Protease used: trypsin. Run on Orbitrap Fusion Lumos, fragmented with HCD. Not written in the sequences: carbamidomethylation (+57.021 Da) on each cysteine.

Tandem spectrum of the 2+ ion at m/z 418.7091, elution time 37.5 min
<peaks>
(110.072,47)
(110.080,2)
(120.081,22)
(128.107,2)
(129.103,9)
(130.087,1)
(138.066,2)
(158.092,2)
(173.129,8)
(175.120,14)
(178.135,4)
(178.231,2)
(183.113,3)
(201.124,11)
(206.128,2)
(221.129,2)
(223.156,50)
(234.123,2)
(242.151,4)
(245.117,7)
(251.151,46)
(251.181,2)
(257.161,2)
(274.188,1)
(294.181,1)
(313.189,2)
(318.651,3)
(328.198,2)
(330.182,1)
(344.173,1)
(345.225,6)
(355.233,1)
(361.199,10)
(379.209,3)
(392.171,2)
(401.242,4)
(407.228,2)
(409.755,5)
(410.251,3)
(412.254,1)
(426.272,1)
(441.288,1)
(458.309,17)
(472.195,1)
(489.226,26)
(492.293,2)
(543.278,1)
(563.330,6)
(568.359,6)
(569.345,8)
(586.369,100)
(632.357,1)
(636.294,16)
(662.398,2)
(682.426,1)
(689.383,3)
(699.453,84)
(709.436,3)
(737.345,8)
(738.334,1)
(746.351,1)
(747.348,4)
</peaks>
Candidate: VTFPCGR
Estimated confidence: confident
Modifications: only the fixed ones
Molecular formula: C36H57N11O10S
Calculated mass: 835.4011 Da
Backbone bonds with an ion: 5 of 6
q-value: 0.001
Observed mass: 835.404 Da
Order not fixed by the main ion series: C5-G6
Labelled peaks: y_4 = 489.226 | immonium F = 120.081 | y_5 = 636.294 | y_1 = 175.120 | b_2 = 201.124 | a_2 = 173.129 | y_6 = 737.345 | y_4++ = 245.117 | b_2-H2O = 183.113 | y_5++ = 318.651 | y_3 = 392.171 | y_1-NH3 = 158.092 | y_4-NH3 = 472.195 | b_3-H2O = 330.182